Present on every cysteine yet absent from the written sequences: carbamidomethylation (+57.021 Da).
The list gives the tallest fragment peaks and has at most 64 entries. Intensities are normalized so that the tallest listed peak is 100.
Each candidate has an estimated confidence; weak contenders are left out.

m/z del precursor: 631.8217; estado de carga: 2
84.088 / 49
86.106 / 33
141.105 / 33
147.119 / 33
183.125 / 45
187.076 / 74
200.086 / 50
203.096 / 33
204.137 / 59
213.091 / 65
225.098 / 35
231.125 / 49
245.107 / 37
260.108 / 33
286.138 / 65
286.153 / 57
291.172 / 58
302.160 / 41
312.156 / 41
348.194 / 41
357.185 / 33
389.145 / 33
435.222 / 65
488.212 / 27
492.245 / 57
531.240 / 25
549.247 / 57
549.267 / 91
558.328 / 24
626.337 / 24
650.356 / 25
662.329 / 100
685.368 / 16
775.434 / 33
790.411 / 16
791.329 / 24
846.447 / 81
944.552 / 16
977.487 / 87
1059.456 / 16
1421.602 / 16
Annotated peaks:
147.119 → y1 +K
204.137 → y2 +G
291.172 → y3 +S
348.194 → y4 +G
435.222 → y5 +S
492.245 → y6 +G
549.267 → y7 +G
662.329 → y8 +L
775.434 → y9 +I
846.447 → y10 +A
977.487 → y11 +M
187.076 → b2 +GE
286.138 → b3 +V
488.212 → b5 +MA
531.240 → y7-H2O
302.160 → VMA internal
Suggested sequence: GEVMAILGGSGSGK (99%)
Mass error: -3.8 ppm | Explained intensity: 52% | Backbone bonds with an ion: 12 of 13 | Observed mass: 1261.629 Da

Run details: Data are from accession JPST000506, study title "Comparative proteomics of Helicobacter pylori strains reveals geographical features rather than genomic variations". Digestion: trypsin.